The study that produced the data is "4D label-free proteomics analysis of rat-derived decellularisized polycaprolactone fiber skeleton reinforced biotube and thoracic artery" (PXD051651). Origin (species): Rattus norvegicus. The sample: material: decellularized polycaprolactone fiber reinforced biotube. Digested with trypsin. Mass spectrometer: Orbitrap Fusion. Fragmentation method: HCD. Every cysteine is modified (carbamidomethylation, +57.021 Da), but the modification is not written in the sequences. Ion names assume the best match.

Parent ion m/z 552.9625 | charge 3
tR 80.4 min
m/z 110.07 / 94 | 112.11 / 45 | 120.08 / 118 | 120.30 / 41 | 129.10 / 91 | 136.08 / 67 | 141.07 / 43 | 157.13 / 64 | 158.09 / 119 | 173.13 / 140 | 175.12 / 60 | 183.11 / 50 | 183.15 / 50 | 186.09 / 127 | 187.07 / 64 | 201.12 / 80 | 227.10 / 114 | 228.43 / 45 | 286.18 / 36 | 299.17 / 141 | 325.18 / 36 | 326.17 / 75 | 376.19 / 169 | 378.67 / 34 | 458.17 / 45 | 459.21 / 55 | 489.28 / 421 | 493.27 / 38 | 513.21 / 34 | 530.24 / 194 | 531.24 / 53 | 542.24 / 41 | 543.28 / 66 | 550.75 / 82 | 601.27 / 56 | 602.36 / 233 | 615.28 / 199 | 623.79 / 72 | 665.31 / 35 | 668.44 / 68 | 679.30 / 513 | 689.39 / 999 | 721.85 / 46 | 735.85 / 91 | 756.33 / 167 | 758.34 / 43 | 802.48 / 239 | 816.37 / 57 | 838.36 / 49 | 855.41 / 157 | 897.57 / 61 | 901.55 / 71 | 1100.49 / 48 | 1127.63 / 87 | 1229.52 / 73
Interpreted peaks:
ion	m/z
y1	175.12
y3	376.19
y4	489.28
y5	602.36
y6	689.39
y7	802.48
y8	901.55
y10	1127.63
b2	186.09
b3	299.17
b4	459.21
b5	530.24
b7	756.33
b8	855.41
b5-NH3	513.21
b8-NH3	838.36
a2	158.09
internal IS-CO	173.13
internal IS-H2O	183.11
internal IS	201.12
internal PE	227.10
internal PEV	326.17
Leading candidate: NALCAPEVISLINSR
Probability correct: 99%
Other contenders: none
Chemical formula: C70H121N21O23S | Calculated monoisotopic mass: 1655.8665 Da | Mass error: -0.5 ppm | Bonds covered: 11 of 14 | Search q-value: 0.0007 | Measured neutral mass: 1655.866 Da